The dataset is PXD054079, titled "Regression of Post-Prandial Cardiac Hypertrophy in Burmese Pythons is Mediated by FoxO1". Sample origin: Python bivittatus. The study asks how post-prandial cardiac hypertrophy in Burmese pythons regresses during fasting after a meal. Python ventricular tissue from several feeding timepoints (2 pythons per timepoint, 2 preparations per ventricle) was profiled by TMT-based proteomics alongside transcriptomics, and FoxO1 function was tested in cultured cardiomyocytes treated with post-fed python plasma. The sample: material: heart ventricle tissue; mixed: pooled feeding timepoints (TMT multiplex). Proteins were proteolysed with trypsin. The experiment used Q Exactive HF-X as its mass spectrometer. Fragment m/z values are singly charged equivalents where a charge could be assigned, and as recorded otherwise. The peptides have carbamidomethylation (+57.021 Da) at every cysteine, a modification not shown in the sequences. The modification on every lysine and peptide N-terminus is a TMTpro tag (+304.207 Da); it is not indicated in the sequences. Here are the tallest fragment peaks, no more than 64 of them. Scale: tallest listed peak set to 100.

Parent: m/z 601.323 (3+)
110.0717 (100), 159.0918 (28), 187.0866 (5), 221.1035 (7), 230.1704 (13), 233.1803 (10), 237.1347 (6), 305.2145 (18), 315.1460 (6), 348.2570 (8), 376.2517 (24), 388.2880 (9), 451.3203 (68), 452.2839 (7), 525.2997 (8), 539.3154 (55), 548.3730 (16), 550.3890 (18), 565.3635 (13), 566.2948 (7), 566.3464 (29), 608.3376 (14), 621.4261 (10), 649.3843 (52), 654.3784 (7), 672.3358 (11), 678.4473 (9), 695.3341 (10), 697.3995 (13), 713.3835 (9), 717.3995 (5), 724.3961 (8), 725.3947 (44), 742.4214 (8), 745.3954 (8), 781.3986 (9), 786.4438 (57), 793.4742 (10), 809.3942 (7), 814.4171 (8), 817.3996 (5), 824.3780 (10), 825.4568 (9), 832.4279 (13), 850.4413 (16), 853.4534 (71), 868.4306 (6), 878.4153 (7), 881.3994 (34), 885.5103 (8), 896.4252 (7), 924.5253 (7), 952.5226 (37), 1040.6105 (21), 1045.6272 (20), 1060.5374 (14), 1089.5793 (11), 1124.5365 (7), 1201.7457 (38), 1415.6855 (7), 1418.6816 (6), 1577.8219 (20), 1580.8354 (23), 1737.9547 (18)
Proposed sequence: AYWQVHM[+15.9949]DK
Match probability: 99%
Not ruled out: n/a
Modified residues: oxidation on M7 | Theoretical neutral mass: 1800.9478 Da | Explained intensity: 60% | Backbone bonds with an ion: 8 of 8 | Source protein: Cathepsin D (CTSD, A0A9F2WB21) | Residues: 254-262 | Neutral mass: 1800.947 Da | Order not shown by the fragments: none
Identified fragments:
H immonium 110.0717
W immonium 159.0918
int VH 237.1347
tag ion 305.2145
int WQ 315.1460
a1 348.2570
b1 376.2517
y1 451.3203
b2 539.3154
y2 566.3464
y3-CH4SO 649.3843
a3 697.3995
y3 713.3835
b3 725.3947
y4-CH4SO 786.4438
a4 825.4568
y4-H2O 832.4279
y4 850.4413
b4 853.4534
y5-CH4SO 885.5103
a5 924.5253
b5 952.5226
y6-NH3 1060.5374
b6 1089.5793